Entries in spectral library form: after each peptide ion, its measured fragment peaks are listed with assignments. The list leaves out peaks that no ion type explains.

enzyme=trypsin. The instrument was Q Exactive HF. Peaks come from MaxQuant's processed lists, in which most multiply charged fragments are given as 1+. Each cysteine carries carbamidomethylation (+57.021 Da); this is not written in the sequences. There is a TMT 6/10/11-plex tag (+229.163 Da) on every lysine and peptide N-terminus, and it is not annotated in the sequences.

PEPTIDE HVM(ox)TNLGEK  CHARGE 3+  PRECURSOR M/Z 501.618
{"mz": 184.119, "int": 6} = b1^2; {"mz": 216.098, "int": 2} = int TN;
{"mz": 230.170, "int": 66} = tag ion; {"mz": 231.080, "int": 4} = int M(ox)T-H2O;
{"mz": 233.652, "int": 13} = b2^2; {"mz": 249.090, "int": 2} = int M(ox)T;
{"mz": 307.170, "int": 29} = b3^2; {"mz": 339.234, "int": 18} = a1;
{"mz": 348.689, "int": 17} = b4-H2O^2; {"mz": 367.229, "int": 100} = b1;
{"mz": 376.276, "int": 49} = y1; {"mz": 405.710, "int": 3} = b5-H2O^2;
{"mz": 414.715, "int": 3} = b5^2; {"mz": 438.303, "int": 10} = a2;
{"mz": 466.298, "int": 58} = b2; {"mz": 487.308, "int": 6} = y2-H2O;
{"mz": 505.318, "int": 20} = y2; {"mz": 544.329, "int": 5} = y3-H2O;
{"mz": 549.335, "int": 10} = b3-CH4SO; {"mz": 562.340, "int": 69} = y3;
{"mz": 613.333, "int": 9} = b3; {"mz": 650.381, "int": 2} = b4-CH4SO;
{"mz": 675.424, "int": 14} = y4; {"mz": 764.426, "int": 6} = b5-CH4SO;
{"mz": 828.424, "int": 4} = b5
Estimated probability: 99%